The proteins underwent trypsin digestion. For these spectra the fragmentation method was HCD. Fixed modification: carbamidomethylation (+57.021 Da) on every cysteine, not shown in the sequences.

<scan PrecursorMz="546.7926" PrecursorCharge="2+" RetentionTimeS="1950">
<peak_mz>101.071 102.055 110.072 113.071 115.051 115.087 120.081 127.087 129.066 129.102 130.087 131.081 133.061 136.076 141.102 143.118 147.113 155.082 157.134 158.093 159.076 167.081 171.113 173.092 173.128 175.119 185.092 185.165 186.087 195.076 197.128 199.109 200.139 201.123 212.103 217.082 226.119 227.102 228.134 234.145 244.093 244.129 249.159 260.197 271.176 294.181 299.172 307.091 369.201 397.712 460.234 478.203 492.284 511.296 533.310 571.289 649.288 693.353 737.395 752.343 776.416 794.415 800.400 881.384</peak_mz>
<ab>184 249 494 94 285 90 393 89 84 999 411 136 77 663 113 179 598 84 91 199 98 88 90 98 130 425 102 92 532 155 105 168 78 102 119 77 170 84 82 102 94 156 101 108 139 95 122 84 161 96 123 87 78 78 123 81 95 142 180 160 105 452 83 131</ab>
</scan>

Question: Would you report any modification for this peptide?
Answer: Yes, as follows: carbamylation on the N-terminus.

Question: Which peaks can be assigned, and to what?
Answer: 147.113 = y1 | 260.197 = y2 | 511.296 = y5 | 737.395 = y7 | 369.201 = y7 2+ | 794.415 = y8 | 397.712 = y8 2+ | 115.051 = b1 | 186.087 = b2 | 299.172 = b3 | 129.102 = y1-H2O | 130.087 = y1-NH3 | 158.093 = a2 | 271.176 = a3 | 478.203 = internal-PEGHG | 102.055 = immonium E | 110.072 = immonium H

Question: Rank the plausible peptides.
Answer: [Carbamyl]-AALGPEGHGIK, very strong, 99%

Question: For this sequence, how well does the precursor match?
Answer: From the calculated m/z, 546.7935, an error of -1.6 ppm follows.

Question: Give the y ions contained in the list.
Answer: y1, y2, y5, y7 and y8.

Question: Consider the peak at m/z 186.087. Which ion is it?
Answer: The annotation at m/z 186.087 is b2, which stands for the first 2 residues (AA), charge 1+.

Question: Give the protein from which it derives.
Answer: Pyruvate kinase PKLR (PKLR, P30613), residues 299 to 309.